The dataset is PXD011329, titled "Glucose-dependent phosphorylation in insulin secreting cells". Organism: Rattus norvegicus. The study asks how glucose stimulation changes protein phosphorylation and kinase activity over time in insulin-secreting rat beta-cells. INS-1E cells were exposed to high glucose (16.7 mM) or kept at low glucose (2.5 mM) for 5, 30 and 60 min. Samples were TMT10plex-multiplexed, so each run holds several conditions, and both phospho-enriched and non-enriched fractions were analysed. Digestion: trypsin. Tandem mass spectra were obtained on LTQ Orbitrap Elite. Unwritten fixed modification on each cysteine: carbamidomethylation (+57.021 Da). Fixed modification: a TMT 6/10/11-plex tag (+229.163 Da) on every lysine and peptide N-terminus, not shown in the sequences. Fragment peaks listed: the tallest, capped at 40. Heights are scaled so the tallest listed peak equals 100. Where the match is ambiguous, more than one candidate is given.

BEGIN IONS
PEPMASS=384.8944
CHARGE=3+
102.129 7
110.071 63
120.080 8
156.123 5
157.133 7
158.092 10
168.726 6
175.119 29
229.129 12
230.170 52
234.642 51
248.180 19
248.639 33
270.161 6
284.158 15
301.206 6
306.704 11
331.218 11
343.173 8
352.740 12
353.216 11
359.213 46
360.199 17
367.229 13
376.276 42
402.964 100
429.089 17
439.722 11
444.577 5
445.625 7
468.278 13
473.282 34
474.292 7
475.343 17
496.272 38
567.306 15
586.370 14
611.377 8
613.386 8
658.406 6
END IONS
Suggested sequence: EHALLNAR
Confidence: 99%
Modifications: only the fixed ones | Formula: C47[13C]4H86N15[15N]O14 | Monoisotopic mass: 1151.6614 Da | Error: -0.0 ppm | Matched intensity: 51% | Bond coverage: 6 of 7 | Taxon: Rattus norvegicus | Measured neutral mass: 1151.661 Da | Order not shown by the fragments: N6-A7
Fragment annotation:
110.071  imm(H)
158.092  y1-NH3
175.119  y1
229.129  y2-NH3
230.170  cleaved tag
248.639  b2(2+)
284.158  b3(2+)
331.218  a1
343.173  y3-NH3
359.213  b1
360.199  y3
468.278  a2
473.282  y4
496.272  b2
567.306  b3
586.370  y5